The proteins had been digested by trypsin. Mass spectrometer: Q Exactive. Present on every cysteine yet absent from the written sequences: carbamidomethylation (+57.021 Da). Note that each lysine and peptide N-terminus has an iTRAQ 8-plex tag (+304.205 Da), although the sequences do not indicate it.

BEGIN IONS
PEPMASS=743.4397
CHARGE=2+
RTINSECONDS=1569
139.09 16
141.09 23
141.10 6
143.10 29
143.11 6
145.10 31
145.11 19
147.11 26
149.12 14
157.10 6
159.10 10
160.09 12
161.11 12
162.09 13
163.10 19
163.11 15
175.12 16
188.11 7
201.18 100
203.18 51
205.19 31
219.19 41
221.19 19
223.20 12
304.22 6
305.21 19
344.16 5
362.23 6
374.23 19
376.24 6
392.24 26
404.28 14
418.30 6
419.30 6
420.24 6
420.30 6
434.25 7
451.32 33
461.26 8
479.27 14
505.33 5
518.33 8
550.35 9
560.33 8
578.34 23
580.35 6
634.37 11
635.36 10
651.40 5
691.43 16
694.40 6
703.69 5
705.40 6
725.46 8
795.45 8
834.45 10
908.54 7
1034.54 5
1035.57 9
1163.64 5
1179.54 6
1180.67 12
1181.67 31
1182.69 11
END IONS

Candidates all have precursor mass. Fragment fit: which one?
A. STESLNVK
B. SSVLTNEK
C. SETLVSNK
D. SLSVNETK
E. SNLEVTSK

B, i.e. SSVLTNEK.

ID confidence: 0.99
What each peak is:
451.32: y1 +K
580.35: y2 +E
694.40: y3 +N
795.45: y4 +T
908.54: y5 +L
392.24: b1 +S
479.27: b2 +S
578.34: b3 +V
691.43: b4 +L
1035.57: b7 +TNE
461.26: b2-H2O
560.33: b3-H2O
550.35: a3